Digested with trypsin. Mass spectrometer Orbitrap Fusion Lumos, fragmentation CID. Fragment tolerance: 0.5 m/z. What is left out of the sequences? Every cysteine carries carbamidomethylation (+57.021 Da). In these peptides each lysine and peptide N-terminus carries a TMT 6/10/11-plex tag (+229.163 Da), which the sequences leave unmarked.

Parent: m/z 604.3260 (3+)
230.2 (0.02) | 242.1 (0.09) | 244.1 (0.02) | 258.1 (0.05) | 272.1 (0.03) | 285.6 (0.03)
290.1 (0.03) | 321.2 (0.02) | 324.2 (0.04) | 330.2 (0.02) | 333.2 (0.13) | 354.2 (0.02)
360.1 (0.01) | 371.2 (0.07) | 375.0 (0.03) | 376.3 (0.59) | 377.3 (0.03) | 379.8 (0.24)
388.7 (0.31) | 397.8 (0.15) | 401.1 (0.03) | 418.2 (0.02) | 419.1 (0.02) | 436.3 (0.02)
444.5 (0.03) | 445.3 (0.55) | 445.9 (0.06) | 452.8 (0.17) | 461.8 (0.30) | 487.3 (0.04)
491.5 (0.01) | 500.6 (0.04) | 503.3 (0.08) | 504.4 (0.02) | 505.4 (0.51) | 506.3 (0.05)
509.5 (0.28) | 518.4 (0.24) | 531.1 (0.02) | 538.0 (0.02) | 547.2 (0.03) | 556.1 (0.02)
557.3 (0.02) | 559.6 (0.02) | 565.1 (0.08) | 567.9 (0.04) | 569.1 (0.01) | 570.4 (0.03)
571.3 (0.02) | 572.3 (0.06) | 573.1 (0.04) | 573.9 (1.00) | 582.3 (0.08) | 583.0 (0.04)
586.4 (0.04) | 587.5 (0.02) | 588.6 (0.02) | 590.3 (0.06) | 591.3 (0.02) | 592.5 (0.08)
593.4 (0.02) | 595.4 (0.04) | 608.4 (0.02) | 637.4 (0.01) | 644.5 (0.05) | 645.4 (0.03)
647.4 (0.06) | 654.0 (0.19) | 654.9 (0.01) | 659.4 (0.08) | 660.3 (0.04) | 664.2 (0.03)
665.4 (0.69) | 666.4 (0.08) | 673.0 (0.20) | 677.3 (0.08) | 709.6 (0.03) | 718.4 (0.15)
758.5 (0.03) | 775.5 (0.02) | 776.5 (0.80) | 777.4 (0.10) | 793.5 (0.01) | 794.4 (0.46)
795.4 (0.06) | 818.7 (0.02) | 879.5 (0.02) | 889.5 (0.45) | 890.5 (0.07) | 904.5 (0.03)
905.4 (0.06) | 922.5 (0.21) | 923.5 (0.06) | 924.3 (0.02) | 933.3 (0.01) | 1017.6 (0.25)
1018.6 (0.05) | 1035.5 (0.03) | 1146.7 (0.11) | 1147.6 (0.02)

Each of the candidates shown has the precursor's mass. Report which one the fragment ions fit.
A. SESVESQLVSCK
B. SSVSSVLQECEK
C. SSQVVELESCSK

(B)

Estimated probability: 0.99
Ions assigned: 376.3 -> y1, 505.4 -> y2, 665.4 -> y3, 333.2 -> y3 2+, 794.4 -> y4, 397.8 -> y4 2+, 922.5 -> y5, 461.8 -> y5 2+, 1035.5 -> y6, 518.4 -> y6 2+, 567.9 -> y7 2+, 503.3 -> b3, 590.3 -> b4, 677.3 -> b5, 776.5 -> b6, 388.7 -> b6 2+, 889.5 -> b7, 445.3 -> b7 2+, 1017.6 -> b8, 1146.7 -> b9, 573.9 -> b9 2+, 654.0 -> b10 2+, 718.4 -> b11 2+, 487.3 -> y2-H2O, 647.4 -> y3-H2O, 904.5 -> y5-H2O, 905.4 -> y5-NH3, 572.3 -> b4-H2O, 659.4 -> b5-H2O, 758.5 -> b6-H2O, 379.8 -> b6-H2O 2+, 509.5 -> b8 2+ or y6-H2O 2+, 377.3 -> y1 13C, 504.4 -> b3 13C, 506.3 -> y2 13C, 591.3 -> b4 13C, 660.3 -> b5-H2O 13C, 666.4 -> y3 13C, 777.4 -> b6 13C, 795.4 -> y4 13C, 890.5 -> b7 13C, 923.5 -> y5 13C, 1018.6 -> b8 13C, 1147.6 -> b9 13C